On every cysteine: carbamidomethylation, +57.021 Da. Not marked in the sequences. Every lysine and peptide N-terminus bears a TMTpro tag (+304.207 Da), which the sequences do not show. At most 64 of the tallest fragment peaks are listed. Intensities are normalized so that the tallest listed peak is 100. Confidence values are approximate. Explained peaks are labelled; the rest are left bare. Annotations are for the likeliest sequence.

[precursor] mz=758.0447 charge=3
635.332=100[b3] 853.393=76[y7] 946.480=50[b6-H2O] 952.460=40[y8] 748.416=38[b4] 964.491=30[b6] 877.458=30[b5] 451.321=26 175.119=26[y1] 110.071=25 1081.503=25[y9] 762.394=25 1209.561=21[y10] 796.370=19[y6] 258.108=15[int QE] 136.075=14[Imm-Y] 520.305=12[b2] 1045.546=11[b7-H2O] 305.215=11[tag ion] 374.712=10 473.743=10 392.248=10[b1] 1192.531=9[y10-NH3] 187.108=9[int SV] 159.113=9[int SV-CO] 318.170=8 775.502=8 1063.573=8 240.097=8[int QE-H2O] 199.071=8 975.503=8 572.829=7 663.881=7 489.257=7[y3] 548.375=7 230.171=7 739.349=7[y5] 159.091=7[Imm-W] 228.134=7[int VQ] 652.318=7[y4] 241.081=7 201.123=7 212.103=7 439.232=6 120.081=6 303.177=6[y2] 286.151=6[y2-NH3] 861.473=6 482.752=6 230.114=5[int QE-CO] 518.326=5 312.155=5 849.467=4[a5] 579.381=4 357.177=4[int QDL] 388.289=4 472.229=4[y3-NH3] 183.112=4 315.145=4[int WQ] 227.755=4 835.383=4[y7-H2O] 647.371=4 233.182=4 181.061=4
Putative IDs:
1. SQDLESVQEVGGSYWQR | 99%
Theoretical neutral mass: 2271.1092 Da
Intensity explained: 72%
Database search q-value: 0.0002
Taxon: Homo sapiens
Stretches of unproven order: none

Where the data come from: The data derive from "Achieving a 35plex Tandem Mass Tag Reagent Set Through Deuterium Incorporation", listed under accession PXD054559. organism=Homo sapiens. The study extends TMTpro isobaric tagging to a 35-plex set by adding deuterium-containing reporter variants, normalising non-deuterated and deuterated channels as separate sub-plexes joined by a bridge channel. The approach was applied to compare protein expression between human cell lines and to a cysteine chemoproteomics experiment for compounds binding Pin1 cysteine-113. Recorded for this sample: material: cells. The protein sample was treated with trypsin for digestion. How were the ions fragmented? By HCD.